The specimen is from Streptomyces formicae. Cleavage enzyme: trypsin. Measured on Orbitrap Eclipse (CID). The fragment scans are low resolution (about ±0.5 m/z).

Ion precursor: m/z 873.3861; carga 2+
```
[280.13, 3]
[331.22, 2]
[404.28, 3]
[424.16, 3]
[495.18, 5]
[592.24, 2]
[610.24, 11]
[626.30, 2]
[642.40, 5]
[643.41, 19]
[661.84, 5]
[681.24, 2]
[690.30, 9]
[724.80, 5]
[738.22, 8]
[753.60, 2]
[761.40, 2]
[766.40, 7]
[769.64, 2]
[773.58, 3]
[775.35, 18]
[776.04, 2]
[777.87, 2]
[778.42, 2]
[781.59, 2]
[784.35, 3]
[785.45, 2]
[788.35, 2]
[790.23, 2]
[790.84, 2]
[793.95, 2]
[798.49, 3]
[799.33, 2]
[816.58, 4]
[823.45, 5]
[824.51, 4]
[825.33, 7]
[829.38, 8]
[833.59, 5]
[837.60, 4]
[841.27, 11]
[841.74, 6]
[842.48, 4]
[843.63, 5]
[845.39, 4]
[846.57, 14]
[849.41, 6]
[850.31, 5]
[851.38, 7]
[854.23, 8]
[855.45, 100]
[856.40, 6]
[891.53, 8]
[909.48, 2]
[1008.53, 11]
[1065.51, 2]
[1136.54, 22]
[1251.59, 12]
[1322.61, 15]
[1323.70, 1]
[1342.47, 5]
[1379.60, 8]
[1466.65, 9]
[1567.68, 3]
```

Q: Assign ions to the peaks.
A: 280.13 = y2 +TC[Carbamidomethyl], 424.16 = y4 +GS, 495.18 = y5 +A, 610.24 = y6 +D, 681.24 = y7 +A, 738.22 = y8 +G, 1342.47 = y13, 404.28 = b1 +[TMTpro]-V, 766.40 = b4 +SDC[Carbamidomethyl], 1008.53 = b6 +IE, 1065.51 = b7 +G, 1136.54 = b8 +A, 1251.59 = b9 +D, 1322.61 = b10 +A, 1379.60 = b11 +G, 1466.65 = b12 +S, 1567.68 = b13 +T, 592.24 = y6-H2O, 849.41 = y9-H2O, 851.38 = a5, 1323.70 = b10 M+1

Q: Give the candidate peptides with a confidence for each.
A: [TMTpro]-VSDC[Carbamidomethyl]IEGADAGSTC[Carbamidomethyl]
Chance of being right: 99%

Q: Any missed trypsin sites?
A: None present.

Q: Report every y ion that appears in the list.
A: y2, y4, y5, y6, y7, y8 and y13.